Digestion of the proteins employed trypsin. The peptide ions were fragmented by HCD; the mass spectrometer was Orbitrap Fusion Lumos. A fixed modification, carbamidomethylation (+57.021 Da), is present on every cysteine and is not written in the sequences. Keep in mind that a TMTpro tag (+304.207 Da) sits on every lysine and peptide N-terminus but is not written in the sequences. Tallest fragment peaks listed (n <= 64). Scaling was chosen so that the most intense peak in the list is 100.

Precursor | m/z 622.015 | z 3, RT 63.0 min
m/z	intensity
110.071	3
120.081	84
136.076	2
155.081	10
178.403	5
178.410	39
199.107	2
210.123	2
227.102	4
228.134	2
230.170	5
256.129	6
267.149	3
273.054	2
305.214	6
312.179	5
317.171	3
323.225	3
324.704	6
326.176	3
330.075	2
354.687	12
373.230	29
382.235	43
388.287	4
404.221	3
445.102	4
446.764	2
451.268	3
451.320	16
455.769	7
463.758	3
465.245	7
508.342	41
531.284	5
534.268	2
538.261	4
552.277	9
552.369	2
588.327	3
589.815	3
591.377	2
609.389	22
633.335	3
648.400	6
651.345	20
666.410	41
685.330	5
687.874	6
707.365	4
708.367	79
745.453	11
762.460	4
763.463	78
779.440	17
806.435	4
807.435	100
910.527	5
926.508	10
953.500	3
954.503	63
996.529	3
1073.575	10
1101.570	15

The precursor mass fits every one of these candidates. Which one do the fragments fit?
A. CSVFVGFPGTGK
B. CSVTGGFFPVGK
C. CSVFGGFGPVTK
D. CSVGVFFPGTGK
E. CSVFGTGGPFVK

D, peptide CSVGVFFPGTGK. b and y ions with a match: 13 for A, 5 for B, 5 for C, 15 for D and 4 for E.

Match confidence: 0.99
Peak labels:
y1	451.320
y2	508.342
y3	609.389
y4	666.410
y5	763.463
y5(2+)	382.235
y6	910.527
y6(2+)	455.769
b1	465.245
b2	552.277
b3	651.345
b4	708.367
b5	807.435
b6	954.503
b7	1101.570
y3-H2O	591.377
y4-H2O	648.400
y4-H2O(2+)	324.704
y5-H2O	745.453
y5-H2O(2+)	373.230
y6-H2O(2+)	446.764
b2-H2O	534.268
b3-H2O	633.335
a5	779.440
a6	926.508
a7	1073.575
int. PG	155.081
int. PGT	256.129
F immonium	120.081
tag ion	305.214